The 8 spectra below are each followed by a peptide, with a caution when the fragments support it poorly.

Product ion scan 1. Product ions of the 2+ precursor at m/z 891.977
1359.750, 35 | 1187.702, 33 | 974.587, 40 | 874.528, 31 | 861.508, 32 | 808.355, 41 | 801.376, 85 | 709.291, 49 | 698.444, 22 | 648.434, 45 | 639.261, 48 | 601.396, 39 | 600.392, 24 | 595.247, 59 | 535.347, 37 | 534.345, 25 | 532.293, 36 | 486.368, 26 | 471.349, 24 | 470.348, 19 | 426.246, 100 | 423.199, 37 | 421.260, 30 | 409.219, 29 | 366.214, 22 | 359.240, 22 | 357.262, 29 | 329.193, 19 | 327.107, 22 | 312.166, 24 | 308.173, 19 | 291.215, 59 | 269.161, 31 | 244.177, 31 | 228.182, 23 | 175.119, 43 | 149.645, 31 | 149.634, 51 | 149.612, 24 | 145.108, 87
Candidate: (itraq4)-YN(deam)GDNVIYK(itraq4)PPGR at M+1
ID confidence: fairly confident
Bonds covered: 10 of 12 | Stretches of unproven order: G3-D4, P11-G12
Peak identities:
1359.750, 35 = y11 | 1187.702, 33 = y9 | 974.587, 40 = y7 | 874.528, 31 = ? | 861.508, 32 = y6 | 808.355, 41 = b6 | 801.376, 85 = ? | 709.291, 49 = b5 | 698.444, 22 = y5 | 648.434, 45 = ? | 639.261, 48 = ? | 601.396, 39 = ? | 600.392, 24 = ? | 595.247, 59 = b4 | 535.347, 37 = ? | 534.345, 25 = ? | 532.293, 36 = ? | 486.368, 26 = ? | 471.349, 24 = ? | 470.348, 19 = ? | 426.246, 100 = y4 | 423.199, 37 = b2 | 421.260, 30 = ? | 409.219, 29 = y4-NH3 | 366.214, 22 = ? | 359.240, 22 = ? | 357.262, 29 = ? | 329.193, 19 = y3 | 327.107, 22 = ? | 312.166, 24 = y3-NH3 | 308.173, 19 = b1 | 291.215, 59 = ? | 269.161, 31 = ? | 244.177, 31 = ? | 228.182, 23 = ? | 175.119, 43 = y1 | 149.645, 31 = ? | 149.634, 51 = ? | 149.612, 24 = ? | 145.108, 87 = cleaved tag

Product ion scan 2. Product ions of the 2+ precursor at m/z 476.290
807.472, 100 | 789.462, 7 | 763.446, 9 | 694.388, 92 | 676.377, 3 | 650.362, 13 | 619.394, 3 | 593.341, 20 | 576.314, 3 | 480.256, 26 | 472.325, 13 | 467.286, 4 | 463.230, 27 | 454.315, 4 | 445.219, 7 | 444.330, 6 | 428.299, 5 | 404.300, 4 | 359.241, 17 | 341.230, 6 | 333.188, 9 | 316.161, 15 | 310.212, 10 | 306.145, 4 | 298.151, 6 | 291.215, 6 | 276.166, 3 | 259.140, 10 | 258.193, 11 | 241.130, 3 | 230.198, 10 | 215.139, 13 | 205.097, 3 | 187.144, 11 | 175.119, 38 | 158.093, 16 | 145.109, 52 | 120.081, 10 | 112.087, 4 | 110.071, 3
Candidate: (itraq4)-ITIFGTR
ID confidence: confident
Bonds covered: 6 of 6 | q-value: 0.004 | Stretches of unproven order: none
Peak identities:
807.472, 100 = ? | 789.462, 7 = ? | 763.446, 9 = ? | 694.388, 92 = y6 | 676.377, 3 = y6-H2O | 650.362, 13 = ? | 619.394, 3 = b4 | 593.341, 20 = y5 | 576.314, 3 = y5-NH3 | 480.256, 26 = y4 | 472.325, 13 = b3 | 467.286, 4 = precursor-H2O^2+ | 463.230, 27 = y4-NH3 | 454.315, 4 = b3-H2O | 445.219, 7 = ? | 444.330, 6 = a3 | 428.299, 5 = ? | 404.300, 4 = ? | 359.241, 17 = b2 | 341.230, 6 = b2-H2O | 333.188, 9 = y3 | 316.161, 15 = y3-NH3 | 310.212, 10 = ? | 306.145, 4 = internal-FGT | 298.151, 6 = ? | 291.215, 6 = ? | 276.166, 3 = y2 | 259.140, 10 = y2-NH3 | 258.193, 11 = b1 | 241.130, 3 = ? | 230.198, 10 = a1 | 215.139, 13 = internal-TI | 205.097, 3 = internal-FG | 187.144, 11 = internal-TI-CO | 175.119, 38 = y1 | 158.093, 16 = y1-NH3 | 145.109, 52 = cleaved tag | 120.081, 10 = immonium F | 112.087, 4 = immonium R-NH3 | 110.071, 3 = ?

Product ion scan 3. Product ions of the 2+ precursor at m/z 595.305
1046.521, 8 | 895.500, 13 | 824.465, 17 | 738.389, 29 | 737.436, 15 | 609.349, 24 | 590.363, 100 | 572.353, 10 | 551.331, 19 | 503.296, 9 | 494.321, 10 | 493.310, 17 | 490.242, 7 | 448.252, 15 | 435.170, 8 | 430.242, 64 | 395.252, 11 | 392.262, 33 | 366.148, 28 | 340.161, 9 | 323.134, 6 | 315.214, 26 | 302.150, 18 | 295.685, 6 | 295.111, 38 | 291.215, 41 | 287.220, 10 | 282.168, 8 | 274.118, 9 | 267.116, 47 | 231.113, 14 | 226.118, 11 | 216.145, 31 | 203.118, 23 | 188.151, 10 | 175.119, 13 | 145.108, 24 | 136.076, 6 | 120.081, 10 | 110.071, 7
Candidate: M(ox)FASFPTTK(itraq4)
ID confidence: confident
Bonds covered: 7 of 8 | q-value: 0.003 | Stretches of unproven order: M1-F2
Peak identities:
1046.521, 8 = ? | 895.500, 13 = y7 | 824.465, 17 = y6 | 738.389, 29 = ? | 737.436, 15 = y5 | 609.349, 24 = ? | 590.363, 100 = y4 | 572.353, 10 = y4-H2O | 551.331, 19 = ? | 503.296, 9 = ? | 494.321, 10 = ? | 493.310, 17 = y3 | 490.242, 7 = ? | 448.252, 15 = y7^2+ | 435.170, 8 = b4-H2O | 430.242, 64 = ? | 395.252, 11 = ? | 392.262, 33 = y2 | 366.148, 28 = b3 | 340.161, 9 = ? | 323.134, 6 = ? | 315.214, 26 = ? | 302.150, 18 = b3-CH4SO | 295.685, 6 = y4^2+ | 295.111, 38 = b2 | 291.215, 41 = y1 | 287.220, 10 = ? | 282.168, 8 = ? | 274.118, 9 = ? | 267.116, 47 = a2 | 231.113, 14 = b2-CH4SO | 226.118, 11 = ? | 216.145, 31 = ? | 203.118, 23 = ? | 188.151, 10 = ? | 175.119, 13 = ? | 145.108, 24 = cleaved tag | 136.076, 6 = ? | 120.081, 10 = immonium F | 110.071, 7 = ?

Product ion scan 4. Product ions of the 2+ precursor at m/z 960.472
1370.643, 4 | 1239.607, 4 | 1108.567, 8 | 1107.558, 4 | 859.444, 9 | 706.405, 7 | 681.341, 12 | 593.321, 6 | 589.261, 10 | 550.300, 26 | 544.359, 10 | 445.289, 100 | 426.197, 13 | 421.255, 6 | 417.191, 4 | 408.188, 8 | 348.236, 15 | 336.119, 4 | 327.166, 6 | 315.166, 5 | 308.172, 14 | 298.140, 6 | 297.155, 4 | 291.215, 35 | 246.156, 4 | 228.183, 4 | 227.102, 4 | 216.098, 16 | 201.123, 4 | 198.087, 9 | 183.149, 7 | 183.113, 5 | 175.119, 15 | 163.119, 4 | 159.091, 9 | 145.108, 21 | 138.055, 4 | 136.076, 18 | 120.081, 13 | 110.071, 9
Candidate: (itraq4)-YLEMMFTPTGAVMGAR at M+1
ID confidence: confident
Bonds covered: 8 of 15 | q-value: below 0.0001 | Stretches of unproven order: F6-T7, P8-G14
Peak identities:
1370.643, 4 = ? | 1239.607, 4 = ? | 1108.567, 8 = y11 isotope | 1107.558, 4 = y11 | 859.444, 9 = y9 | 706.405, 7 = ? | 681.341, 12 = b4 | 593.321, 6 = ? | 589.261, 10 = ? | 550.300, 26 = b3 | 544.359, 10 = ? | 445.289, 100 = ? | 426.197, 13 = ? | 421.255, 6 = b2 | 417.191, 4 = y4-NH3 | 408.188, 8 = ? | 348.236, 15 = ? | 336.119, 4 = ? | 327.166, 6 = internal-PTGA | 315.166, 5 = ? | 308.172, 14 = b1 | 298.140, 6 = ? | 297.155, 4 = ? | 291.215, 35 = ? | 246.156, 4 = y2 | 228.183, 4 = ? | 227.102, 4 = ? | 216.098, 16 = ? | 201.123, 4 = ? | 198.087, 9 = ? | 183.149, 7 = ? | 183.113, 5 = ? | 175.119, 15 = y1 | 163.119, 4 = ? | 159.091, 9 = ? | 145.108, 21 = cleaved tag | 138.055, 4 = ? | 136.076, 18 = immonium Y | 120.081, 13 = immonium F | 110.071, 9 = ?

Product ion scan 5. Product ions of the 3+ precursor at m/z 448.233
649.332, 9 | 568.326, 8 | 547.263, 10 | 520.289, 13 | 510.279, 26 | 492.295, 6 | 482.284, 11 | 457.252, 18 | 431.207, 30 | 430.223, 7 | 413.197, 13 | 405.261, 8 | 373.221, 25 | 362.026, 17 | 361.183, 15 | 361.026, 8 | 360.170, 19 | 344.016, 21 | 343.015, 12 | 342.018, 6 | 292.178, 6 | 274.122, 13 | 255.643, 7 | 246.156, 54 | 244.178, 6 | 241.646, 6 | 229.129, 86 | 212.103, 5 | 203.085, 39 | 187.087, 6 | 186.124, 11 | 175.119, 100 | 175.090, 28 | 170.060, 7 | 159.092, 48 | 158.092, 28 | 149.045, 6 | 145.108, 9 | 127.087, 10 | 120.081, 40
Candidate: (itraq4)-FLYMWPNAR at M+1
ID confidence: leaning
Alternative assignments: (itraq4)-FLYMWPN(deam)AR (doubtful)
Peak identities, assuming the first:
649.332, 9 = ? | 568.326, 8 = b3 | 547.263, 10 = ? | 520.289, 13 = ? | 510.279, 26 = ? | 492.295, 6 = ? | 482.284, 11 = ? | 457.252, 18 = y4 | 431.207, 30 = ? | 430.223, 7 = ? | 413.197, 13 = ? | 405.261, 8 = b2 | 373.221, 25 = ? | 362.026, 17 = ? | 361.183, 15 = ? | 361.026, 8 = ? | 360.170, 19 = ? | 344.016, 21 = ? | 343.015, 12 = ? | 342.018, 6 = ? | 292.178, 6 = b1 | 274.122, 13 = ? | 255.643, 7 = ? | 246.156, 54 = y2 | 244.178, 6 = ? | 241.646, 6 = ? | 229.129, 86 = y4^2+ | 212.103, 5 = internal-PN | 203.085, 39 = ? | 187.087, 6 = ? | 186.124, 11 = ? | 175.119, 100 = y1 | 175.090, 28 = ? | 170.060, 7 = ? | 159.092, 48 = immonium W | 158.092, 28 = y1-NH3 | 149.045, 6 = ? | 145.108, 9 = cleaved tag | 127.087, 10 = ? | 120.081, 40 = immonium F

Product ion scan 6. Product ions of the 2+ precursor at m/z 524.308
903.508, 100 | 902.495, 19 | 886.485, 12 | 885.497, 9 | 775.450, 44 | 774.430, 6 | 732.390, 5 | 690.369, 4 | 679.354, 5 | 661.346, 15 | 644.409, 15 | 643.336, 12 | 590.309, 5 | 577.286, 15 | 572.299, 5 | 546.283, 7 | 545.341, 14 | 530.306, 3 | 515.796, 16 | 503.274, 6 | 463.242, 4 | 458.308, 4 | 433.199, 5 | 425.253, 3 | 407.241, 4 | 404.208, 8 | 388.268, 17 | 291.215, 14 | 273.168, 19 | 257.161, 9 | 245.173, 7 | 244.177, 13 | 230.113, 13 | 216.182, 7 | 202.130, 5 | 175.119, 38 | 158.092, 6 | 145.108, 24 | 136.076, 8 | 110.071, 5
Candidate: (itraq4)-QMVSAIVR
ID confidence: confident
Bonds covered: 7 of 7 | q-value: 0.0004 | Stretches of unproven order: none
Peak identities:
903.508, 100 = ? | 902.495, 19 = ? | 886.485, 12 = ? | 885.497, 9 = ? | 775.450, 44 = y7 | 774.430, 6 = b6 | 732.390, 5 = ? | 690.369, 4 = ? | 679.354, 5 = ? | 661.346, 15 = b5 | 644.409, 15 = y6 | 643.336, 12 = b5-H2O | 590.309, 5 = b4 | 577.286, 15 = ? | 572.299, 5 = b4-H2O | 546.283, 7 = ? | 545.341, 14 = y5 | 530.306, 3 = ? | 515.796, 16 = precursor-NH3^2+ | 503.274, 6 = b3 | 463.242, 4 = ? | 458.308, 4 = y4 | 433.199, 5 = ? | 425.253, 3 = ? | 407.241, 4 = ? | 404.208, 8 = b2 | 388.268, 17 = ? | 291.215, 14 = ? | 273.168, 19 = b1 | 257.161, 9 = y2-NH3 | 245.173, 7 = a1 | 244.177, 13 = ? | 230.113, 13 = ? | 216.182, 7 = ? | 202.130, 5 = ? | 175.119, 38 = y1 | 158.092, 6 = y1-NH3 | 145.108, 24 = cleaved tag | 136.076, 8 = ? | 110.071, 5 = ?

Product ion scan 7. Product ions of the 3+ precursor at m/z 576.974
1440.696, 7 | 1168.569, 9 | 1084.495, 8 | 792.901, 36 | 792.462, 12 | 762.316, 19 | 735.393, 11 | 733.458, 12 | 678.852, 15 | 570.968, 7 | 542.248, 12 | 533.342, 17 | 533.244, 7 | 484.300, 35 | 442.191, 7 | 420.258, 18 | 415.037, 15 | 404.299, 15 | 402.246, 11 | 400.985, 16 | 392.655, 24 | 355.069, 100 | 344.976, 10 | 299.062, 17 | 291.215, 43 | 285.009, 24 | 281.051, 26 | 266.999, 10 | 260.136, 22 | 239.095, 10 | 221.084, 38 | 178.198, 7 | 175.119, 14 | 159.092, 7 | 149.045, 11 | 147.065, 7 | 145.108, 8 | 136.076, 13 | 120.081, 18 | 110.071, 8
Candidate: no confident match

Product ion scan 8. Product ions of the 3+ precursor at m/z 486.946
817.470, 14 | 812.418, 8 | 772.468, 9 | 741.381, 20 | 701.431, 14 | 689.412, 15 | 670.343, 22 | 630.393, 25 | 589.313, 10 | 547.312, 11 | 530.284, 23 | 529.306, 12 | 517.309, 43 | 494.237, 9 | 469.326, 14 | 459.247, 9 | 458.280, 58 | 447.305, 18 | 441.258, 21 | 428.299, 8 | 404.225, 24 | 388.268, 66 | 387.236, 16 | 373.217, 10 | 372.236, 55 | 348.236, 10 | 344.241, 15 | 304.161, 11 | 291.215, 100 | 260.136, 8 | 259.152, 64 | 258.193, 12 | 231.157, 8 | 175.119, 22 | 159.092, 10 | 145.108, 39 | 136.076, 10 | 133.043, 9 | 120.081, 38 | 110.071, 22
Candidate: (itraq4)-WAGAR(cit)AAILTQR
ID confidence: fairly confident
Bonds covered: 9 of 11 | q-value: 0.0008 | Stretches of unproven order: W1-A2, T10-Q11
Peak identities:
817.470, 14 = ? | 812.418, 8 = b7-NH3 | 772.468, 9 = y7 | 741.381, 20 = b6-NH3 | 701.431, 14 = y6 | 689.412, 15 = ? | 670.343, 22 = b5-NH3 | 630.393, 25 = y5 | 589.313, 10 = ? | 547.312, 11 = ? | 530.284, 23 = b4 | 529.306, 12 = y10^2+ | 517.309, 43 = y4 | 494.237, 9 = ? | 469.326, 14 = ? | 459.247, 9 = b3 | 458.280, 58 = ? | 447.305, 18 = ? | 441.258, 21 = ? | 428.299, 8 = ? | 404.225, 24 = y3 | 388.268, 66 = ? | 387.236, 16 = ? | 373.217, 10 = ? | 372.236, 55 = ? | 348.236, 10 = ? | 344.241, 15 = ? | 304.161, 11 = ? | 291.215, 100 = ? | 260.136, 8 = ? | 259.152, 64 = ? | 258.193, 12 = ? | 231.157, 8 = ? | 175.119, 22 = y1 | 159.092, 10 = immonium W | 145.108, 39 = cleaved tag | 136.076, 10 = ? | 133.043, 9 = ? | 120.081, 38 = ? | 110.071, 22 = ?

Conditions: Source species: Mus musculus. Recorded for this sample: material: sperm; itraq mix: Cmtm4 knockout and wild type. Enzyme: trypsin. These spectra were measured on Q Exactive.